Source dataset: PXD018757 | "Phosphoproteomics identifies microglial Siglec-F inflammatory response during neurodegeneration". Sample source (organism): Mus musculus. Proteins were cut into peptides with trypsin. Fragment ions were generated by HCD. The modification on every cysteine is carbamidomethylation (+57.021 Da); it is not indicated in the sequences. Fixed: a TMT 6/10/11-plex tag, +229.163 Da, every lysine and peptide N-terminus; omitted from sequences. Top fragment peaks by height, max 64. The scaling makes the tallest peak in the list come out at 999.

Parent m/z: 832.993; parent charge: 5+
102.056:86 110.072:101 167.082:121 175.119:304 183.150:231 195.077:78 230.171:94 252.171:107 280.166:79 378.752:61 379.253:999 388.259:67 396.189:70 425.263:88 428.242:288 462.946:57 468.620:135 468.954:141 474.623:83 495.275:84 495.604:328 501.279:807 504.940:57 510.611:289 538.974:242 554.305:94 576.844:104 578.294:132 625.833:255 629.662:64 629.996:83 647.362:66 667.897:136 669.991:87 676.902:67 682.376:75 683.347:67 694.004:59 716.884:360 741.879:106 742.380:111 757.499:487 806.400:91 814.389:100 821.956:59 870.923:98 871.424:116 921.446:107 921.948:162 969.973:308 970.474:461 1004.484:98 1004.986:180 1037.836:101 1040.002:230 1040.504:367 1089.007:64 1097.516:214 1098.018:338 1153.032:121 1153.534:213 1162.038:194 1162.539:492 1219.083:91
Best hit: SKT[Phospho]PPSNLS[Phospho]PIEDAS[Phospho]PTEELRQAAEMEELHR (0.75); else S[Phospho]KTPPSNLS[Phospho]PIEDAS[Phospho]PTEELRQAAEMEELHR (0.25)
The peaks do not settle the modification site.
Protein: Protein bassoon (Bsn, O88737) | Residues: 1100-1130 | Species: Mus musculus
What each peak is, taking the likeliest candidate: 102.056 is imm(E); 110.072 is imm(H); 175.119 is y1; 230.171 is whole tag; 379.253 is b3-H3PO4^2; 396.189 is internal-PPSN; 425.263 is y3; 428.242 is b3^2; 554.305 is y4; 576.844 is b7-H3PO4^2; 625.833 is b7^2; 682.376 is b8^2; 683.347 is y5; 716.884 is b9-H3PO4^2; 741.879 is y12^2; 742.380 is y12^2+i; 757.499 is b3-H3PO4; 806.400 is y13^2; 814.389 is y6; 821.956 is b11-H3PO4^2; 870.923 is y14^2; 871.424 is y14^2+i; 921.446 is y15^2; 921.948 is y15^2+i; 969.973 is y16^2; 970.474 is y16^2+i; 1004.484 is y17-H3PO4^2; 1004.986 is y17-H3PO4^2+i; 1040.002 is y18-H3PO4^2; 1040.504 is y18-H3PO4^2+i; 1097.516 is y19-H3PO4^2; 1098.018 is y19-H3PO4^2+i